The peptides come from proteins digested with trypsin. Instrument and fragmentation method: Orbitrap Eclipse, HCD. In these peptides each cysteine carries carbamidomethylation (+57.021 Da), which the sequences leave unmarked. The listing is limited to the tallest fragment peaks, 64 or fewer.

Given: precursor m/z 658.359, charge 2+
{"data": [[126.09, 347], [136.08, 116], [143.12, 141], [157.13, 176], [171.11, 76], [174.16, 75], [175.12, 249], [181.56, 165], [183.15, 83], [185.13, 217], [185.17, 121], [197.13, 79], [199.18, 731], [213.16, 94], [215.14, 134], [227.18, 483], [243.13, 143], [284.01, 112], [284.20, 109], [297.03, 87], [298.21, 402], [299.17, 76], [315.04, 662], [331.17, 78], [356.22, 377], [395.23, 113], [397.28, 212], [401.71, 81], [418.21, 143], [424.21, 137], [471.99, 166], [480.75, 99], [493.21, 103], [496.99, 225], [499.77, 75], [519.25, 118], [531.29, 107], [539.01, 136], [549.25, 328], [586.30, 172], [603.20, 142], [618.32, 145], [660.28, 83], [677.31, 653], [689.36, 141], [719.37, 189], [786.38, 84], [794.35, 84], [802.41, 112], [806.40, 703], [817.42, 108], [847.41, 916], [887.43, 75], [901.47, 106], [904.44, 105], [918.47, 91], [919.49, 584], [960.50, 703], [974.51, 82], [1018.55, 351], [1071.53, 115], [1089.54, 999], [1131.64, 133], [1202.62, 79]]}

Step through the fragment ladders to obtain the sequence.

The neutral mass calculated from the precursor m/z 658.359 and charge 2+ is 1314.703 Da.

The y series goes from the C-terminus, and its starting value is water plus a proton (19.018):
y1 175.12: +156.10 = R
y3 418.21: +243.09 = possibly D + Q, or E + N, or G + W (order not shown)
y4 549.25: +131.04 = M
y5 677.31: +128.06 = Q
y? 847.41: +170.10 = possibly A + V, or G + L/I (order not shown)
y? 960.50: +113.09 = L/I
y? 1089.54: +129.04 = E
y? 1202.62: +113.08 = L/I
Remaining mass between the last y ion and MH+: 113.09 = L/I

Here is the b series, read from the N-terminus and starting from a proton (1.007):
b2 227.18: +226.17 = tentatively L/I + L/I
b3 356.22: +129.04 = E

Putting the steps together: LLEL<gap 170.10>QM<gap 243.09>R. This is not a full sequence. L stands for leucine or isoleucine, which have the same mass.

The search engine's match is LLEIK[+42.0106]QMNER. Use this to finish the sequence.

Gap 170.10 -> K[+42.0106] (170.106)
Gap 243.09 -> NE (243.086)
Total: 1314.697 Da calculated, 1314.703 Da from the precursor.

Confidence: very high, 99%
Explained peaks:
imm K(ac)-NH3	126.09
imm K(ac)	143.12
y(1)	175.12
a(2)	199.18
internal-LE-CO	215.14
b(2)	227.18
internal-LE	243.13
internal-IK[+42.0106]	284.20
internal-K[+42.0106]Q	299.17
b(3)	356.22
y(3)	418.21
y(6)^2	424.21
y(7)^2	480.75
y(4)	549.25
y(5)-NH3	660.28
y(5)	677.31
y(6)	847.41
y(7)	960.50
y(8)-H2O	1071.53
y(8)	1089.54
y(9)	1202.62